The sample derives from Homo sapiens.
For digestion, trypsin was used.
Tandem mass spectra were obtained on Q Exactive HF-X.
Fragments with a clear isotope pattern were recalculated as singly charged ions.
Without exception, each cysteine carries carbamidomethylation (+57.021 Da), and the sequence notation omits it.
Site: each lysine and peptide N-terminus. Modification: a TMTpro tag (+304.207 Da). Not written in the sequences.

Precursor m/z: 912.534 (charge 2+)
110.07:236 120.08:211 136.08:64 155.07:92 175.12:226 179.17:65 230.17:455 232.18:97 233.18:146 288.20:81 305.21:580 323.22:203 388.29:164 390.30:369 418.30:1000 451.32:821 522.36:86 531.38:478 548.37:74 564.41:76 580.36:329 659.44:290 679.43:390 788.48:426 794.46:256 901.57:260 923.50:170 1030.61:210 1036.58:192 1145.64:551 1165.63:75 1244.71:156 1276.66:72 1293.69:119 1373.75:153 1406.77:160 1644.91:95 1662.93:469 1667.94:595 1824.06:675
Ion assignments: 451.32 [y1 +K] | 580.36 [y2 +E] | 679.43 [y3 +V] | 794.46 [y4 +D] | 923.50 [y5 +E] | 1036.58 [y6 +L] | 1165.63 [y7 +E] | 1293.69 [y8 +Q] | 1406.77 [y9 +I] | 418.30 [b1 +L] | 531.38 [b2 +I] | 659.44 [b3 +Q] | 788.48 [b4 +E] | 901.57 [b5 +L] | 1030.61 [b6 +E] | 1145.64 [b7 +D] | 1244.71 [b8 +V] | 1373.75 [b9 +E] | 1276.66 [y8-NH3] | 390.30 [a1] | 1824.06 [prec] | 305.21 [tag ion]
Putative peptide: LIQELEDVEK
Probability correct: 99%
Modifications: only the fixed ones | Theoretical neutral mass: 1823.0537 Da | Intensity explained: 69% | Bond coverage: 9 of 9 | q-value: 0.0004 | Species: Homo sapiens